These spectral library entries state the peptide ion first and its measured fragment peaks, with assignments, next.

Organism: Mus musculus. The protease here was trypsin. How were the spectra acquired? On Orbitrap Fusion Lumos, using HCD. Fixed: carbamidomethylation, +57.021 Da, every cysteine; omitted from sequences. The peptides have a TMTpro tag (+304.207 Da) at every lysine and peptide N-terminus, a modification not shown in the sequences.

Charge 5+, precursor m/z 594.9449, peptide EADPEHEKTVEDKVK
110.071	24	imm H
178.257	5	?
210.026	4	?
227.103	3	internal PE
230.170	14	?
267.109	6	internal EH
285.010	6	?
287.007	4	?
299.062	5	?
305.214	12	tag ion
323.224	3	?
341.129	5	?
355.070	12	?
357.067	17	?
364.162	5	internal PEH
381.213	4	?
388.288	11	?
391.729	4	?
426.215	5	?
434.258	9	b1
451.320	16	y1
463.257	5	?
491.849	10	y3²⁺
492.241	6	b6²⁺
493.205	3	internal PEHE
504.775	6	?
505.296	7	b2
513.781	4	?
515.612	6	b8³⁺
532.076	9	?
532.327	10	?
543.294	6	?
548.374	7	?
549.361	6	y4²⁺
550.389	6	y2
556.763	5	b7²⁺
586.246	4	?
588.600	7	?
588.851	5	?
613.884	21	y5²⁺
619.320	4	?
620.322	100	b3
620.398	9	y8³⁺
657.397	7	?
663.416	21	y6²⁺
703.645	4	?
704.149	5	?
704.396	6	?
704.649	7	?
709.100	6	y10³⁺
713.942	13	y7²⁺
731.419	4	?
732.091	6	?
818.427	4	a5
846.416	22	b5
850.528	3	?
851.531	4	?
852.535	5	?
886.485	6	?
916.552	6	?
946.486	3	?
985.583	4	?
1069.638	3	?
1070.635	4	?
Posterior probability: 0.99

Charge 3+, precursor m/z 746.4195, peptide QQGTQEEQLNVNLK
101.071	12	imm Q
110.071	38	?
178.258	16	?
186.124	9	internal NV-CO
207.088	7	?
214.118	12	internal NV
228.134	12	internal LN
230.171	14	?
235.082	8	?
237.098	23	?
240.098	17	internal QE-H2O
241.082	18	internal EE-H2O
252.109	15	?
258.109	22	internal QE
259.093	9	internal EE
305.215	19	tag ion
339.166	7	?
351.199	22	?
359.712	9	?
360.204	14	?
368.139	26	?
387.151	13	internal QEE
388.288	11	?
415.228	19	?
424.233	8	?
433.274	47	b1
451.320	100	y1
471.236	7	?
479.750	20	?
481.225	13	?
488.755	41	?
544.275	9	?
548.373	39	?
553.275	9	?
561.332	32	b2
564.404	46	y2
618.354	31	b3
661.422	16	y3-NH3
673.849	17	?
678.448	100	y3
689.415	8	?
701.390	9	b4-H2O
711.437	7	?
719.402	52	b4
777.517	28	y4
780.401	8	?
819.464	7	a5
829.448	10	b5-H2O
847.459	60	b5
874.533	10	y5-NH3
891.558	31	y5
930.405	10	?
976.503	50	b6
1004.643	9	y6
1077.555	7	a7
1092.470	8	?
1093.471	13	?
1105.546	49	b7
1122.571	7	?
1233.603	28	b8
1239.542	8	?
1240.539	27	?
1354.575	21	?
1365.544	7	?
Posterior probability: 0.99